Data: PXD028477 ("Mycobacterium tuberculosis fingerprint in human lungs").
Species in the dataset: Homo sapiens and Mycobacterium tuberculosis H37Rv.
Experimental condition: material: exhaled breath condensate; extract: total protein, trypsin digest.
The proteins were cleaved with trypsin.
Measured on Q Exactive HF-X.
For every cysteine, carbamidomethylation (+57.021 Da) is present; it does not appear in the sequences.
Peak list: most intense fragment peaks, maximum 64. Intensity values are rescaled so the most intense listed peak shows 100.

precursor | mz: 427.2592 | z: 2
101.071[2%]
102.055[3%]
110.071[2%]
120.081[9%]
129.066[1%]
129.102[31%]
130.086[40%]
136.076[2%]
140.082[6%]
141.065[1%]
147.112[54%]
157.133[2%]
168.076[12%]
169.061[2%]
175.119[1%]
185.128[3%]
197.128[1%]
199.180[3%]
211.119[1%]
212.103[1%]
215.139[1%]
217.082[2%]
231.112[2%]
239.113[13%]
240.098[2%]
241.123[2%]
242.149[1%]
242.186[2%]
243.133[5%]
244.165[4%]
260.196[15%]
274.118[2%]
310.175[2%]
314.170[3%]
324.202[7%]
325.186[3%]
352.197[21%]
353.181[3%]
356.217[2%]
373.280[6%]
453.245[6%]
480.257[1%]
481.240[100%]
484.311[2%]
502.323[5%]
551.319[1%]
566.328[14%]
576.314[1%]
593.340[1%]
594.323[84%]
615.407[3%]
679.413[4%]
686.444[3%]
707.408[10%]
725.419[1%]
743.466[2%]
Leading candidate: HTIEILK, 0.98
Modifications: none
Calculated monoisotopic mass: 852.5069 Da
Precursor mass error: -3.6 ppm
Intensity explained: 85%
Bonds covered: 5 of 6
From protein: ATP-dependent Clp protease ATP-binding subunit ClpC1 (clpC1, P9WPC9)
Protein's organism: Mycobacterium tuberculosis
Marked peaks: 102.06 = immonium E; 110.07 = immonium H; 129.10 = y1-H2O; 130.09 = y1-NH3; 147.11 = y1; 197.13 = internal TI-H2O; 211.12 = a2; 215.14 = internal TI; 239.11 = b2; 241.12 = b4 2+; 242.19 = y2-H2O; 243.13 = internal IE; 260.20 = y2; 324.20 = a3; 352.20 = b3; 356.22 = internal IEI; 373.28 = y3; 453.25 = a4; 481.24 = b4; 484.31 = y4-H2O; 502.32 = y4; 566.33 = a5; 576.31 = b5-H2O; 594.32 = b5; 615.41 = y5; 679.41 = a6; 707.41 = b6